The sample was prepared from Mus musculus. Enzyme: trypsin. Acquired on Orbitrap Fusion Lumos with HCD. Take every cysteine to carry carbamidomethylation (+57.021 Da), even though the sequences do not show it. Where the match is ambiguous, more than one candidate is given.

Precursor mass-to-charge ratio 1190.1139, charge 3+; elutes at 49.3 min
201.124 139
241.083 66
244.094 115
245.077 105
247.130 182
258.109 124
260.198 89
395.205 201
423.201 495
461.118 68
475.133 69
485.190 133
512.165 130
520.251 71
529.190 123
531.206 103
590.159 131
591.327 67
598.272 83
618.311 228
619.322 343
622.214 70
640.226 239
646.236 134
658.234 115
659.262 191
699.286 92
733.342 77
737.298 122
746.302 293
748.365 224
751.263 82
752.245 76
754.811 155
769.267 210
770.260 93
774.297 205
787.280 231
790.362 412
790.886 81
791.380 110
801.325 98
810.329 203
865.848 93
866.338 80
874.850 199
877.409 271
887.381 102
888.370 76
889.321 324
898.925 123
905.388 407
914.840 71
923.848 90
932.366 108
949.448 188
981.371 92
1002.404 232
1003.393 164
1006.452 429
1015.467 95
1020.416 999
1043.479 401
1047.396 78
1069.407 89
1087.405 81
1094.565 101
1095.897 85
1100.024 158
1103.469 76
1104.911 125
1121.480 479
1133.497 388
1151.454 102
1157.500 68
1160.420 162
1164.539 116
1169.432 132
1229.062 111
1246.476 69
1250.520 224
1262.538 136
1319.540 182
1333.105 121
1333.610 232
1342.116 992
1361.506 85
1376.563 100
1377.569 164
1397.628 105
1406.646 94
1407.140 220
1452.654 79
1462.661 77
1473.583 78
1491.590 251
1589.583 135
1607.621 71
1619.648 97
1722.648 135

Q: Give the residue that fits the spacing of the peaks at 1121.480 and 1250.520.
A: Difference 129.040, in line with glutamate (E) (residue mass 129.043).

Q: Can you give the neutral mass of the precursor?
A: Applying (m/z − 1.00728) × 3 yields 3567.320 Da.

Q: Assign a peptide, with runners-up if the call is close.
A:
1) DLGHPVEEEDES[Phospho]GDQEDDDDEIDDGDKDQDI | very high, 99%

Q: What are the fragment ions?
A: 1020.416 y9 | 423.201 b4 | 1121.480 b10 | 1006.452 b9 | 790.362 y7 | 905.388 y8 | 1133.497 y10 | 619.322 b6 | 746.302 b14-H3PO4^2 | 877.409 b8 | 1491.590 b14-H3PO4 | 1002.404 y9-H2O | 618.311 y5 | 748.365 b7 | 1250.520 b11 | 810.329 b15-H3PO4^2 | 395.205 a4 | 874.850 b16-H3PO4^2 | 247.130 y2 | 1319.540 b12-H3PO4 | 1377.569 y12 | 1003.393 y9-NH3 | 201.124 a2 | 1262.538 y11 | 1589.583 b14 | 1722.648 y15 | 1169.432 b21-H3PO4^2 | 1104.911 b20-H3PO4^2 | 258.109 internal-QE | 244.094 internal-DQ | 932.366 b17-H3PO4^2 | 245.077 internal-ED | 887.381 y8-H2O | 1376.563 b13-H3PO4 | 1619.648 b15-H3PO4 | 981.371 y17-H2O^2 | 699.286 internal-PVEEED | 923.848 b16^2 | 1047.396 b19-H3PO4^2 | 733.342 y6 | 1103.469 b10-H2O | 914.840 b16-H2O^2 | 520.251 b5 | 1607.621 y14 | 475.133 internal-EDDD | 461.118 internal-DDDD | 591.327 a6

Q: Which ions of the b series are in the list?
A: b4, b5, b6, b7, b8, b9, b10, b11, b14 and b16.